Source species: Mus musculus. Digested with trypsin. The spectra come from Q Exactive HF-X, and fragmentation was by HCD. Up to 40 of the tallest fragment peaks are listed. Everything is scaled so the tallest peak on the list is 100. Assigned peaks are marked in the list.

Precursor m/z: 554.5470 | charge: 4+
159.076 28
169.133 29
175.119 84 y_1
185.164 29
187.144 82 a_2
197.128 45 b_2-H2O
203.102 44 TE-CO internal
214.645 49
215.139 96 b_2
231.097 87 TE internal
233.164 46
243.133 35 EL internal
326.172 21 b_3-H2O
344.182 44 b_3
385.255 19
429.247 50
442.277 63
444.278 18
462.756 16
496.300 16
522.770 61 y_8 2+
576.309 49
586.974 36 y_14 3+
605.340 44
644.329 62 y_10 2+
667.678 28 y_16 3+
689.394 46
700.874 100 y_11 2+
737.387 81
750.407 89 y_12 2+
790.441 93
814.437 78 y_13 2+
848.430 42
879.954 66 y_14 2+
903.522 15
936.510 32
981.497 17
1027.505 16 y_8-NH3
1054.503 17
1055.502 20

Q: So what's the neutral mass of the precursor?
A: 2214.159 Da, found by subtracting 1.00728 from the m/z and multiplying the difference by 4.

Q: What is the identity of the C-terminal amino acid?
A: Arginine, symbol R.

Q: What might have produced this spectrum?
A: ITELMQVLKDLNHGRYER
Certainty: 0.99
Other candidates: n/a
Likely also present: GFITLSNLSR (2+, m/z 554.31): 576.309 is y_5, 689.394 is y_6, 790.441 is y_7, 903.522 is y_8